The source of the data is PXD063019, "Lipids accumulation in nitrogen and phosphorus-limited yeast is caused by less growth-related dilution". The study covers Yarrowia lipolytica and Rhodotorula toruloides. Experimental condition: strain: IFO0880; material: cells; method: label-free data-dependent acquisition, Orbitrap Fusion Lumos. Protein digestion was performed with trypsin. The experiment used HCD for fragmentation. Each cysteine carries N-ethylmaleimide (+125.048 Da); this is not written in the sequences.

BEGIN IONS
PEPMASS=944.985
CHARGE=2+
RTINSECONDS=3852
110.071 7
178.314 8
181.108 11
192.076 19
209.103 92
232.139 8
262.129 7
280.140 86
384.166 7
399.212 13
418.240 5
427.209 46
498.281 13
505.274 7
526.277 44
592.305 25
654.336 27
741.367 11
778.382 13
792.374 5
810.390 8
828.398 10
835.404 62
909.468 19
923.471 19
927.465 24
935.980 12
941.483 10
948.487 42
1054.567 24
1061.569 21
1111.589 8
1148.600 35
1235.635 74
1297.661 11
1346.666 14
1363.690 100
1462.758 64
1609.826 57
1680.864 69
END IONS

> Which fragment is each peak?
| m/z | ion |
|---|---|
| 110.071 | imm. H |
| 181.108 | a2 |
| 209.103 | b2 |
| 232.139 | y2 |
| 262.129 | b3-H2O |
| 280.140 | b3 |
| 399.212 | a4 |
| 418.240 | y4 |
| 427.209 | b4 |
| 498.281 | a5 |
| 505.274 | y5 |
| 526.277 | b5 |
| 592.305 | y6 |
| 654.336 | b6 |
| 741.367 | b7 |
| 778.382 | y7 |
| 810.390 | b8-H2O |
| 828.398 | b8 |
| 835.404 | y8 |
| 909.468 | y17++ |
| 923.471 | b9-H2O |
| 935.980 | p-H2O++ |
| 941.483 | b9 |
| 948.487 | y9 |
| 1054.567 | b10 |
| 1061.569 | y10 |
| 1111.589 | b11 |
| 1148.600 | y11 |
| 1235.635 | y12 |
| 1297.661 | b12 |
| 1346.666 | y13-NH3 |
| 1363.690 | y13 |
| 1462.758 | y14 |
| 1609.826 | y15 |
| 1680.864 | y16 |

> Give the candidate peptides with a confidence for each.
AHAFVQSSIIGWSSSVGR
Match confidence: 99%

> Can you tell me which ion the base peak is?
Peak at m/z 1363.690, assigned y13: the last 13 residues (QSSIIGWSSSVGR), charge 1+.

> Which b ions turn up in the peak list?
b2, b3, b4, b5, b6, b7, b8, b9, b10, b11 and b12.